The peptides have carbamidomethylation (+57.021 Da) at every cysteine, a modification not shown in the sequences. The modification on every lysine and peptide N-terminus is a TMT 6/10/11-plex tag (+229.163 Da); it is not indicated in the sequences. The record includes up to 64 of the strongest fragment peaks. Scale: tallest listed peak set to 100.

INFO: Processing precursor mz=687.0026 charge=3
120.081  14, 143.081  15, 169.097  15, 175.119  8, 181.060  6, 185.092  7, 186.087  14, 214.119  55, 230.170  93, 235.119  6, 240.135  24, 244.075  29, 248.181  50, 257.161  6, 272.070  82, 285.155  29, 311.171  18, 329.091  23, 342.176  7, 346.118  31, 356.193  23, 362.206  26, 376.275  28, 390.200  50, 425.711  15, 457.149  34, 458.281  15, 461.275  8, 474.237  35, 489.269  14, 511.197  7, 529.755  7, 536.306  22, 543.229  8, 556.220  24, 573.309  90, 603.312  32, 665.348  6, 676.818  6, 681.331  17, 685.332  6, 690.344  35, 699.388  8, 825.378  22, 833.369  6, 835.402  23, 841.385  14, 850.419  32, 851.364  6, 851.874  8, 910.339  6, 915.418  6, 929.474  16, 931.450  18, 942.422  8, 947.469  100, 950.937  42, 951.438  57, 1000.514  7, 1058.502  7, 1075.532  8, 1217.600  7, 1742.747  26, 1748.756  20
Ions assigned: y(1) +K (376.28), y(2) +C (536.31), y(3) +E (665.35), y(4) +C (825.38), y(9)(2+) (685.33), y(12)(2+) +VNS (835.40), b(1) +C (390.20), b(2) +V (489.27), b(3) +N (603.31), b(4) +S (690.34), b(7) +PGS (931.45), y(9)-17(2+) (676.82), b(9)-17 (1217.60), a(1) (362.21), a(2) (461.28), p-17(3+) (681.33), immonium F (120.08), whole tag (230.17)
Top hit: CVNSPGSFRCECK (prob. 0.99)
Modifications: only the fixed ones
Monoisotopic mass: 2057.9851 Da
Mass error: +0.4 ppm
Share of listed intensity explained: 29%
Bonds covered: 9 of 12
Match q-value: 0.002
Protein: Fibulin-1 (FBLN1, P23142)
Location: 373-385
Observed mass: 2057.986 Da

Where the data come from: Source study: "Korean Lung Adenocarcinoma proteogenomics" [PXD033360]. The specimen is from Homo sapiens. Recorded for this sample: material: lung tissue; clinical group: never-smoker lung adenocarcinoma without EGFR or ALK alteration; extract: tryptic peptides, high-pH reversed-phase fraction, global proteome; fraction: 20. Proteolytic enzyme: trypsin. Acquisition details: instrument Q Exactive, fragmentation HCD.